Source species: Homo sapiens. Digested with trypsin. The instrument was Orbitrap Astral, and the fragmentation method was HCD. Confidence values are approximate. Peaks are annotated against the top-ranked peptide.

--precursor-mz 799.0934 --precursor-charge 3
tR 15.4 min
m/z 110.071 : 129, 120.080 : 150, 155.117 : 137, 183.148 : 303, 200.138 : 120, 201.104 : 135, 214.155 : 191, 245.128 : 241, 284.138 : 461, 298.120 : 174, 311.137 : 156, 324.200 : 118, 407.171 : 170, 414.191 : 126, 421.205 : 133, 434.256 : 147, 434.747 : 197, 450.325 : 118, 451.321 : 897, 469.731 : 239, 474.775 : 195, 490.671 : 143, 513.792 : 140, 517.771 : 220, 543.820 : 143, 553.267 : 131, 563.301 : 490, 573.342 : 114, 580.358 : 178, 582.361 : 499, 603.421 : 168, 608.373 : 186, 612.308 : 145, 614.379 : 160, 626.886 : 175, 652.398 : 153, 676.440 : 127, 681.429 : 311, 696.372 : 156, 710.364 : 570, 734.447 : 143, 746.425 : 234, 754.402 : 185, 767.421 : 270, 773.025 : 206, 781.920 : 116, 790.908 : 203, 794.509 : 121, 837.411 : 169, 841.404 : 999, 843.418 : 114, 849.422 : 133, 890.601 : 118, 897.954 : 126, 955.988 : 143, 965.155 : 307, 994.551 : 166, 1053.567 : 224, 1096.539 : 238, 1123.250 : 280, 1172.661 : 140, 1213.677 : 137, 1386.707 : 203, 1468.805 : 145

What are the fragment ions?
841.404 (b4); 451.321 (y1); 710.364 (b3); 582.361 (y2); 563.301 (b2); 681.429 (y3); 120.080 (imm. F); 434.256 (b1); 1172.661 (y7); 794.509 (y4)

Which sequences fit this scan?
(+304.21)-EEFMPWVSQYLVMK(+304.21)
Match probability: 0.99

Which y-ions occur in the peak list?
y1, y2, y3, y4 and y7.

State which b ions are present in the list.
b1, b2, b3 and b4.

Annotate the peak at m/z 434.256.
The signal at m/z 434.256 is annotated b1: the first residue (E), charge 1+.

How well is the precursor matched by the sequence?
The calculated value is m/z 799.0944, and the resulting error is -1.2 ppm.